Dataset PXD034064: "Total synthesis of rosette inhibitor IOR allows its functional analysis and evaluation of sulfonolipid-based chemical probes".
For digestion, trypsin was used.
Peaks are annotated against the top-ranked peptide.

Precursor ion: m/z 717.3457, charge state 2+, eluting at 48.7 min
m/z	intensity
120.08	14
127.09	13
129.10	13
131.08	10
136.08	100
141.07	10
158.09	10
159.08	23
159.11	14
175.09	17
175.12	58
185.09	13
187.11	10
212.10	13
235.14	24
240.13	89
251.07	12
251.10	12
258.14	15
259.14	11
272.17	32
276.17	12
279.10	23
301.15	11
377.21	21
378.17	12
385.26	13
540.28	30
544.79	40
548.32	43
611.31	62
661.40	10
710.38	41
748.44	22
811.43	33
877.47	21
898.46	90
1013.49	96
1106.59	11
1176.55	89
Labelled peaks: 131.08 a2, 136.08 Imm-Y, 141.07 b2-H2O, 158.09 y1-NH3, 159.08 b2, 159.11 internal SV-CO, 175.12 y1, 187.11 internal SV, 240.13 b3-H2O, 251.10 internal YD-CO, 258.14 b3, 259.14 y2-NH3, 276.17 y2, 279.10 internal YD, 377.21 y3, 378.17 internal VYD, 540.28 y4, 611.31 y5, 710.38 y6, 811.43 y7, 898.46 y8, 1013.49 y9, 1176.55 y10
Sequence: ASVYDSTVAYTTR (prob. 99%)
Chemical formula: C62H96N16O23
Precursor mass error: -4.6 ppm
Explained intensity: 73%
Bonds covered: 11 of 12
Protein match: Branched-chain-amino-acid aminotransferase-like protein 2 (PTSG_01694, F2TYP0)
Location: 528-540
Precursor neutral mass: 1432.677 Da
Order not shown by the fragments: A1-S2